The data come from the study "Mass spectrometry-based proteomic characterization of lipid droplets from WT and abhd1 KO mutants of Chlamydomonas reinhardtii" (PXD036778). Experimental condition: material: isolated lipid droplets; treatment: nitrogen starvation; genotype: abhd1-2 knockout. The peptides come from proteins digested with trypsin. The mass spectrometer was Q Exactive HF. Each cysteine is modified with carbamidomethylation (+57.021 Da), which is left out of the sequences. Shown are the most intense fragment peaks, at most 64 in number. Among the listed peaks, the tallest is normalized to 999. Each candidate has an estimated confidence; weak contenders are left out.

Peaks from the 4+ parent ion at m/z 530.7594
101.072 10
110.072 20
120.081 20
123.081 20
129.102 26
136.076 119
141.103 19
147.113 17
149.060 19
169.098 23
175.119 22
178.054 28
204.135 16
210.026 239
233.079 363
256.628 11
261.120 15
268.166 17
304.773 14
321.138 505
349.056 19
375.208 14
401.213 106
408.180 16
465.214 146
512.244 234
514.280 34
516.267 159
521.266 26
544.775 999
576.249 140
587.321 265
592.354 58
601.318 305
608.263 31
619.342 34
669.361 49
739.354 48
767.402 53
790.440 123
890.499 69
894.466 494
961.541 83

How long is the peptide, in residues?
Residue count: 17.

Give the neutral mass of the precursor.
Applying (m/z − 1.00728) × 4 yields 2119.008 Da.

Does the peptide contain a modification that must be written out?
Yes, this peptide has oxidation on M15.

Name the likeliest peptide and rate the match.
1) RLWYFQHGLYYQGGM[+15.9949]GK | secure, 99%

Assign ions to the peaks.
{"imm. Q": 101.072, "imm. H": 110.072, "imm. F": 120.081, "y1-H2O": 129.102, "imm. Y": 136.076, "y1": 147.113, "y2": 204.135, "b9 3+": 401.213, "y5": 465.214, "b7 2+": 516.267, "b8 2+": 544.775, "y6-NH3": 576.249, "b9 2+": 601.318, "b4": 619.342, "b6": 894.466}

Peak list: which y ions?
y1, y2 and y5.

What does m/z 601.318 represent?
Ion b9 2+ is the peak at m/z 601.318: the first 9 residues (RLWYFQHGL), charge 2+.

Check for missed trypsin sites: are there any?
1 (after R1).